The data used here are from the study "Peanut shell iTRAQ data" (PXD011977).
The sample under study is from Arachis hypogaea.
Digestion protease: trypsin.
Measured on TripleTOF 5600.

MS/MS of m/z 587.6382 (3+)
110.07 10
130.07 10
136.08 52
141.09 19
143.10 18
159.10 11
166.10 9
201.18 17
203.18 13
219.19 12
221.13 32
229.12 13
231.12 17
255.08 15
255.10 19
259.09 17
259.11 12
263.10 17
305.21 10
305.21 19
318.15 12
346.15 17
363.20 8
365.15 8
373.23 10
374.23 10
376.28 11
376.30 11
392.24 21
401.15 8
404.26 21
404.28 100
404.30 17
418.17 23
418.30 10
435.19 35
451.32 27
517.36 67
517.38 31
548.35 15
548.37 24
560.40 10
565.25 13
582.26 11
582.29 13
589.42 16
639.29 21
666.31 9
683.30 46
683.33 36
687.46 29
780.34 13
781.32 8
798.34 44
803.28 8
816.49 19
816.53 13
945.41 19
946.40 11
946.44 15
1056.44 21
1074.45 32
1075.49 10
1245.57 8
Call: [+304.2054]-VIAVEFDTFYD[-18.0106]R (confidence 85%)
Mods: an iTRAQ 8-plex tag on the N-terminus and dehydration on D11 | Calculated mass: 1759.9088 Da | Protein match: Lectin (Ahy_B09g098987, A0A444XSL0) | Residues: 142-153 | Organism: Arachis hypogaea | Order taken from the database: A3-V4, D7-T8, Y10-R12
What each peak is:
136.08: immonium Y
305.21: cleaved tag
404.28: b1
418.17: y3-NH3
435.19: y3
517.36: b2
560.40: a3
565.25: y4-NH3
582.26: y4
687.46: b4
780.34: y6-H2O
781.32: y6-NH3
798.34: y6
816.53: b5
945.41: y7
1056.44: y8-H2O
1074.45: y8